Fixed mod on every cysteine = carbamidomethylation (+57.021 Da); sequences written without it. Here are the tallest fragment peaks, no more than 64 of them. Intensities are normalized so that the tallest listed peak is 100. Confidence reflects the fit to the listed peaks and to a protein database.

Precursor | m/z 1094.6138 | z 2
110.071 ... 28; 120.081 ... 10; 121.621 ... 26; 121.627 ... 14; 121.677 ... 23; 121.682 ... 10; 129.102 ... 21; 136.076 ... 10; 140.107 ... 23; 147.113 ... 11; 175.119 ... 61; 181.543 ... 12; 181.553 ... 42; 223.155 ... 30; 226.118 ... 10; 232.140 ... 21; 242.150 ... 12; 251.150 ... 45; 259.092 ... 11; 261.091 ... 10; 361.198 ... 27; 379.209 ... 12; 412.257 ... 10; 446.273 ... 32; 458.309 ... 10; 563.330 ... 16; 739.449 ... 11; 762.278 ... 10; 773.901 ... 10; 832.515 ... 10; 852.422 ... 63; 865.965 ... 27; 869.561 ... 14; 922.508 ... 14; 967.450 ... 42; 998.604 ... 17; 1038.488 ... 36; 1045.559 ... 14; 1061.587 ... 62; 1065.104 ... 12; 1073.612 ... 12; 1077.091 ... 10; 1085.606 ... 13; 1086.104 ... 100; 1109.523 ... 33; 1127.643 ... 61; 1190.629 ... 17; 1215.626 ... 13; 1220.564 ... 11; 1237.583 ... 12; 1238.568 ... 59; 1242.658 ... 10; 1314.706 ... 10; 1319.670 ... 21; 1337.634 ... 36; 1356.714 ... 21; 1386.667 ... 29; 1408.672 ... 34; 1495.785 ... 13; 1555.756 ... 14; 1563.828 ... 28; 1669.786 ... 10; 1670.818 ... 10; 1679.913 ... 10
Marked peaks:
| m/z | ion |
|---|---|
| 110.07 | immonium H |
| 175.12 | y1 |
| 223.16 | a2 |
| 232.14 | y2 |
| 242.15 | int(LQ) |
| 251.15 | b2 |
| 259.09 | int(EE) |
| 361.20 | b3-H2O |
| 379.21 | b3 |
| 412.26 | int(LNK(prop)) |
| 458.31 | y4 |
| 563.33 | b5 |
| 739.45 | y6-NH3 |
| 773.90 | b13++ |
| 832.52 | b7 |
| 865.97 | b14++ |
| 869.56 | y7 |
| 922.51 | b15++ |
| 998.60 | y8 |
| 1061.59 | b9 |
| 1085.61 | p-H2O++ |
| 1086.10 | p-NH3++ |
| 1127.64 | y9 |
| 1190.63 | b10 |
| 1319.67 | b11 |
| 1356.71 | y11 |
| 1495.79 | y12-NH3 |
| 1679.91 | y14-NH3 |
Ranked matches:
1) HLQLAIRNDEELNK(prop)LLGR 90%
Modifications: propionylation on K14
Mass error: +0.3 ppm
Explained intensity: 48%
Backbone bonds with an ion: 12 of 17
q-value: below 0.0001
Precursor neutral mass: 2187.213 Da

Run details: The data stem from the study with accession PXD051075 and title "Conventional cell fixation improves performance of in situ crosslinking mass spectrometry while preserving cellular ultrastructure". Organisms in this study: Escherichia coli and Homo sapiens. Sample conditions: strain: A549; material: cells; treatment: no fixation; dose: 1 mM labeling reagent; time: 30 min labeling; medium: Ham's F-12K with 10% FBS. Peptides were generated by digestion with trypsin. Instrument: Orbitrap Eclipse (fragmentation by HCD).